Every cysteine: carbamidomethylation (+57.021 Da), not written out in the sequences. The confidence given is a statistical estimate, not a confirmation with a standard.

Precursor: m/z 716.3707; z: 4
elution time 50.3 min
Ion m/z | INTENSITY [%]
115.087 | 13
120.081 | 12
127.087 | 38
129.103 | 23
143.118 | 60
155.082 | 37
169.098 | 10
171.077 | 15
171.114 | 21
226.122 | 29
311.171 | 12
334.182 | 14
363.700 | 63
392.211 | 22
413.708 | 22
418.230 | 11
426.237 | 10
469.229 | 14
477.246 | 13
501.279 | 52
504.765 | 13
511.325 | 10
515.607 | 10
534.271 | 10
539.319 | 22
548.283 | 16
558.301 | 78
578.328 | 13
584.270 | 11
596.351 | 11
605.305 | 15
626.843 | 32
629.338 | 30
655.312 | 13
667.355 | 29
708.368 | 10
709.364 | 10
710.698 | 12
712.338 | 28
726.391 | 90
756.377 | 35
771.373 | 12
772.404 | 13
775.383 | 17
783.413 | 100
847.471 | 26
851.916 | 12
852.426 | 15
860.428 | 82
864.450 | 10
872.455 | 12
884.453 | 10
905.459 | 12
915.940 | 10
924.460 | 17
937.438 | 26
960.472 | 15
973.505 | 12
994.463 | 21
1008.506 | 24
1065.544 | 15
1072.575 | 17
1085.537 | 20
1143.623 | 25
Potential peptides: {"GLTGPIGPPGPAGAPGDKGEAGPQGPAGPTGAR": 0.99}
Molecular formula: C123H196N38O41
Calculated monoisotopic mass: 2861.4420 Da
Mass error: +4.1 ppm
Explained intensity: 67%
Protein match: Collagen alpha-1(I) chain isoform X1 (COL1A1, A0A6J0TM70)
Position in protein: 754-786
Measured neutral mass: 2861.454 Da
Residues whose order the peaks leave open: G1-L2, G4-P5, P9-G10, P11-A12, P15-A21, P23-Q24, P29-R33
Labelled peaks: 501.279 (y5); 558.301 (y6); 629.338 (y7); 726.391 (y8); 363.700 (y8^2+); 783.413 (y9); 392.211 (y9^2+); 504.765 (y11^2+); 1065.544 (y12); 860.428 (y19^2+); 924.460 (y21^2+); 1085.537 (y25^2+); 756.377 (y26^3+); 775.383 (y27^3+); 864.450 (y30^3+); 171.114 (b2); 426.237 (b5); 539.319 (b6); 596.351 (b7); 847.471 (b10); 1072.575 (b13); 1143.623 (b14); 709.364 (y8-NH3); 851.916 (y19-NH3^2+); 915.940 (y21-NH3^2+); 311.171 (b4-H2O); 578.328 (b7-H2O); 143.118 (a2); 511.325 (a6); 127.087 (int. GP-CO); 155.082 (int. GP); 169.098 (int. PA); 477.246 (int. PPGPAG); 584.270 (int. PGDKGE)

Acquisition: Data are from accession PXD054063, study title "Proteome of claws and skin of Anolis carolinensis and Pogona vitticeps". Organisms in this study: Anolis carolinensis and Pogona vitticeps. The sample: material: back skin. The enzyme used for digestion was trypsin. Fragmentation was carried out by HCD, with Orbitrap Exploris 480 as the instrument.